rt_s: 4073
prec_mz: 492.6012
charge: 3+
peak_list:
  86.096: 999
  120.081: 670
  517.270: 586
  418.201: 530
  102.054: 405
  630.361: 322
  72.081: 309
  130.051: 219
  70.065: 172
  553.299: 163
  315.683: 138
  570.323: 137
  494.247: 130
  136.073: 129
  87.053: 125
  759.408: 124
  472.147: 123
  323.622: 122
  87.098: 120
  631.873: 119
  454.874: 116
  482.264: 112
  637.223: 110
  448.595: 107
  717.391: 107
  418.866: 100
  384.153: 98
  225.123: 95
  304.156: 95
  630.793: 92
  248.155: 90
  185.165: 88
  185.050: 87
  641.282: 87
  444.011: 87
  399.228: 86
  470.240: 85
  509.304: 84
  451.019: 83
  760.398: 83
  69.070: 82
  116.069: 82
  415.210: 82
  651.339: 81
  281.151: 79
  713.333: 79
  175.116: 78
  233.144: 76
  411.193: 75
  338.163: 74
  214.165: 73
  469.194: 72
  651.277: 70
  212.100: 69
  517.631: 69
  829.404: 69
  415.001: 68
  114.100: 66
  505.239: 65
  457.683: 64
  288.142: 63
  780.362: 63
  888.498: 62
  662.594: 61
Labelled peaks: imm V 72.081, imm L/I 86.096, imm L/I isotope 87.098, imm E 102.054, imm F 120.081, y1 175.116, a2 185.165, y2 304.156, y5^2+ 315.683, b7-NH3^2+ 415.210, y3 418.201, b4-NH3 482.264, int. K[Carbamyl]DAF 505.239, y4 517.270, b5-NH3 553.299, b5 570.323, y5 630.361, b11^2+ 651.339, b6 717.391, y6 759.408, b7-NH3 829.404
Interpretation: IVK[Carbamyl]DAFEIVNER - tentative or [Carbamyl]-IVKDAFEIVNER - tentative
The fragments leave the site open.
Protein match: Small ribosomal subunit protein uS7 (rps7, I3R1G8); Taxon: Haloferax mediterranei; Precursor neutral mass: 1474.782 Da

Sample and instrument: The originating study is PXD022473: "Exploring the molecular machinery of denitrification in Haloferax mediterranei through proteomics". The sample was sourced from Haloferax mediterranei ATCC 33500. The sample: strain: R-4 (ATCC 33500); material: membrane fraction (detergent micelles); genotype: wild type; treatment: anaerobic with 50 mM nitrate (denitrifying); time: 6 days anaerobic incubation; medium: 20% salt water with 0.5% yeast extract; extract: Triton X-100 solubilised membrane proteins; method: reversed-phase peptide LC, positive ESI QTOF, Auto MS/MS. Digest: trypsin. These are CID spectra.